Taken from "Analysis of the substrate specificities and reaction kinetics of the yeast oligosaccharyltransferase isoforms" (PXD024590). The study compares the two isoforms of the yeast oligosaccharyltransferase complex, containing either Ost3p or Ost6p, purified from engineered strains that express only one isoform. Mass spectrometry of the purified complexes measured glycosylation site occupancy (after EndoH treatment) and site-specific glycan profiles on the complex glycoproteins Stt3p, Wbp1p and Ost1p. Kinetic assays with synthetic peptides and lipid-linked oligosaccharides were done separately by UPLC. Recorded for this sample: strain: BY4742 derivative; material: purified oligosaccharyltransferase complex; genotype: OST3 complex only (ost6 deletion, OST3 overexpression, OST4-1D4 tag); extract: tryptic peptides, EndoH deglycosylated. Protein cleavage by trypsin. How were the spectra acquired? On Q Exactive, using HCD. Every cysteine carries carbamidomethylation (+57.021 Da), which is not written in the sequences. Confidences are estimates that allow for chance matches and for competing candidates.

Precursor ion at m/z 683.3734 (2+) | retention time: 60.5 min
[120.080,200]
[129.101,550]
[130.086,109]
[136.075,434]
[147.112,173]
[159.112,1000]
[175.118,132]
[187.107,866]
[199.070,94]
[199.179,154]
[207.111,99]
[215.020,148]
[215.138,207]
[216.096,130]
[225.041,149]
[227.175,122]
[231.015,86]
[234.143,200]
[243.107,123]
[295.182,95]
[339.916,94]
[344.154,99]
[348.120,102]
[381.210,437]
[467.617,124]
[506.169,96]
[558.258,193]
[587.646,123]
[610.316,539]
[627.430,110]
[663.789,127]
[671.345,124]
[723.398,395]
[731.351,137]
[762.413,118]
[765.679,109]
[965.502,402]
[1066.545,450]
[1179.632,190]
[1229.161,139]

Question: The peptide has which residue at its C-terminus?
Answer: Lysine (K)

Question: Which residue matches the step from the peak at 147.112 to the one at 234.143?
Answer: Between the peaks lies a gap of 87.031, matching serine (S), for which the residue mass is 87.032.

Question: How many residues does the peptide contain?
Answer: Number of residues: 12.

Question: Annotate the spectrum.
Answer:
imm F 120.080
y_1-H2O 129.101
y_1-NH3 130.086
y_1 147.112
a_2 159.112
b_2 187.107
internal LT 215.138
internal TN 216.096
y_2 234.143
internal NQ 243.107
internal TNQ 344.154
y_3 381.210
y_5 610.316
y_6 723.398
y_8 965.502
y_9 1066.545
y_10 1179.632

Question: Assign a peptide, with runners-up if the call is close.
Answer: SVLTNQLTQFSK, firm

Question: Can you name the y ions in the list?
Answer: y1, y2, y3, y5, y6, y8, y9 and y10.

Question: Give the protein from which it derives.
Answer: Protein COS9 (COS9, P36034), residues 125 to 136.

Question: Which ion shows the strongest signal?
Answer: m/z 159.112, ion a_2, the first 2 residues (SV), charge 1+, minus CO.

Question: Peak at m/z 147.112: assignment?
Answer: m/z 147.112 corresponds to y_1, i.e. the last residue (K), charge 1+.